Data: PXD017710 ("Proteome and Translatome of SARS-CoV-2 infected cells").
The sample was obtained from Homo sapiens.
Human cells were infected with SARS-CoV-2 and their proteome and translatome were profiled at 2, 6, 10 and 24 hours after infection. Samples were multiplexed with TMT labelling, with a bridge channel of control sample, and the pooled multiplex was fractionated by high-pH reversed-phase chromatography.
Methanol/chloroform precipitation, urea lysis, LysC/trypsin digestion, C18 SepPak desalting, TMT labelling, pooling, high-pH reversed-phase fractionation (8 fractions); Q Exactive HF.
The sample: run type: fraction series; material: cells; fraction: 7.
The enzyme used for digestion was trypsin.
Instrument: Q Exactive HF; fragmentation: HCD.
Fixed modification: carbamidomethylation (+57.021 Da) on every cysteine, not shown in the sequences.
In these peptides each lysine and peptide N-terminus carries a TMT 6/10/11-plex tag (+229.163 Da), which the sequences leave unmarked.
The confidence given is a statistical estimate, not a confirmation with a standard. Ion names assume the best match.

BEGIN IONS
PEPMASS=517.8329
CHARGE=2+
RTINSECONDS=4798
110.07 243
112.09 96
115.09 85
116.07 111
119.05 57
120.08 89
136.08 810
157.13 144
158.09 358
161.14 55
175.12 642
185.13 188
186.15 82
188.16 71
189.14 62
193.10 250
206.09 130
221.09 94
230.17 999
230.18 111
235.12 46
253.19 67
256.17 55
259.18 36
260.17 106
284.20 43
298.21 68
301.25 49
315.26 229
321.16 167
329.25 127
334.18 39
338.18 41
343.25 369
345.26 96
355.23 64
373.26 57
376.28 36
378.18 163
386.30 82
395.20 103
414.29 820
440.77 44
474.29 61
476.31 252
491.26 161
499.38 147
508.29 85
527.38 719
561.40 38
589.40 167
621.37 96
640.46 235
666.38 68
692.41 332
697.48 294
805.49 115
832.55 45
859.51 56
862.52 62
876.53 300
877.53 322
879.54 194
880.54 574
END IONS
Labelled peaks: imm R-NH3 at 112.09, imm Y at 136.08, internal AI-CO at 157.13, y1-NH3 at 158.09, y1 at 175.12, internal AI at 185.13, internal GY-CO at 193.10, internal GY at 221.09, intact tag at 230.17, internal ILG at 284.20, internal AIL at 298.21, a1 at 315.26, y2-NH3 at 321.16, internal LGY at 334.18, y2 at 338.18, b1 at 343.25, internal AILG at 355.23, y3-NH3 at 378.18, a2 at 386.30, y3 at 395.20, b2 at 414.29, y4-NH3 at 491.26, a3 at 499.38, y4 at 508.29, b3 at 527.38, y5 at 621.37, b4 at 640.46, y6 at 692.41, b5 at 697.48
Shortlist:
1) IAILGYR: very high
Modified residues: only the fixed ones | Chemical formula: C46[13C]4H84N11[15N]O11 | Theoretical neutral mass: 1033.6487 Da | Mass error: +2.5 ppm | Share of listed intensity explained: 66% | Protein match: GTP-binding protein Rheb (RHEB, Q15382) | Species: Homo sapiens